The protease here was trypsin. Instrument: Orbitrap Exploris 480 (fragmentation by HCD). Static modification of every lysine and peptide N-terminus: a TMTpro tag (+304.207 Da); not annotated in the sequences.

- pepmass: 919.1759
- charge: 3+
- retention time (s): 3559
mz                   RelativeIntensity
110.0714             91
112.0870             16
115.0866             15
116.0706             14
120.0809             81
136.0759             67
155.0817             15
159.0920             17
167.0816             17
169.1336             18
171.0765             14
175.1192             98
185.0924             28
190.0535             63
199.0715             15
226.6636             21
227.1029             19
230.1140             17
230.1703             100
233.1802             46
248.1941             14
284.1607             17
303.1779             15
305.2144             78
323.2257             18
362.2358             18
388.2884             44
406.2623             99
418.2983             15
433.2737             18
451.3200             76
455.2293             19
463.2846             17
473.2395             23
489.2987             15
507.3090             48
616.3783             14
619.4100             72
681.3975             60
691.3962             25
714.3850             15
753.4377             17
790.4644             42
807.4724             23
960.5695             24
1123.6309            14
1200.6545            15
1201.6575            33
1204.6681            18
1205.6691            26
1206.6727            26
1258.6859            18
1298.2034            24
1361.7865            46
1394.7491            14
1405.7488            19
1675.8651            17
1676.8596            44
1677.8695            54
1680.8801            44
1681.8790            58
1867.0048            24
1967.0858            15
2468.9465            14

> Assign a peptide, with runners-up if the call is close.
TTPSVVAFTADGERLVGMPAK (prob. 99%)

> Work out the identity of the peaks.
immonium R-17 (112.09), immonium F (120.08), PSV internal (284.16), cleaved tag (305.21), b1 (406.26), y1 (451.32), b2-18 (489.30), b2 (507.31), y3 (619.41), y10^2 (681.40), b4 (691.40), b5 (790.46), y5 (807.47), b7 (960.57), y10 (1361.79), b11 (1394.75), y15 (1867.00)

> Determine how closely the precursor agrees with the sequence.
Theoretical m/z = 919.1818, thus error = -6.4 ppm.

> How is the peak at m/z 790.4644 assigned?
The identity of the m/z 790.4644 peak is b5: the first 5 residues (TTPSV), charge 1+.

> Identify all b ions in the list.
b1, b2, b4, b5, b7 and b11.

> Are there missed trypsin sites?
1, located after R14.